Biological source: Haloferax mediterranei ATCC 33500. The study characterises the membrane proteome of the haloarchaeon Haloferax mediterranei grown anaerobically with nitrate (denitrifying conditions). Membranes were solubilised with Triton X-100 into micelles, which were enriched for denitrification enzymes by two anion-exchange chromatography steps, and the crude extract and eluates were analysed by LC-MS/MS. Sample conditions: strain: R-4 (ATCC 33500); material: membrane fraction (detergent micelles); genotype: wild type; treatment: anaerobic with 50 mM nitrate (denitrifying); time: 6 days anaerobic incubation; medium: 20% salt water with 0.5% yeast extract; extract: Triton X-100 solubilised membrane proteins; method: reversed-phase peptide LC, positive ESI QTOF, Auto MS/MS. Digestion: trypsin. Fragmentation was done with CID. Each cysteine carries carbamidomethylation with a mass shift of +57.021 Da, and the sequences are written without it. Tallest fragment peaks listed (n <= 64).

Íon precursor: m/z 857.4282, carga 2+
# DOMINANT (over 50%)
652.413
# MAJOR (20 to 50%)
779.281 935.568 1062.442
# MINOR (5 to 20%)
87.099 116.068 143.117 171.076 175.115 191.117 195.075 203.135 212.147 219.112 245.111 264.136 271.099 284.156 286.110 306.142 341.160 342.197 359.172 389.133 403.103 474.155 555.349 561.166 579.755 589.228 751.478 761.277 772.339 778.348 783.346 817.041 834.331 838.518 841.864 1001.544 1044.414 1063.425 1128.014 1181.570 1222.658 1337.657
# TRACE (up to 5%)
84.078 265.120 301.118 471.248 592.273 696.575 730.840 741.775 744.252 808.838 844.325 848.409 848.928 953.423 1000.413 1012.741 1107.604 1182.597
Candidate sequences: {"AFSADDGDPSVPGPILR": "99%"}
Modifications: none
Precursor mass error: +2.8 ppm
Bond coverage: 9 of 16
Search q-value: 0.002
Protein match: Membrane protein (aniA, I3R6M2)
Observed mass: 1712.842 Da
Order not fixed by the main ion series: A1-F2, G7-D8, P12-R17
Fragment matches: [(191.117, "a2"), (219.112, "b2"), (306.142, "b3"), (359.172, "b4-H2O"), (589.228, "b6-H2O"), (652.413, "y6"), (751.478, "y7"), (761.277, "b8-H2O"), (779.281, "b8"), (838.518, "y8"), (848.409, "precursor-H2O 2+"), (848.928, "precursor-NH3 2+"), (935.568, "y9"), (1044.414, "b11-H2O"), (1062.442, "b11"), (1107.604, "y11"), (1222.658, "y12"), (1337.657, "y13")]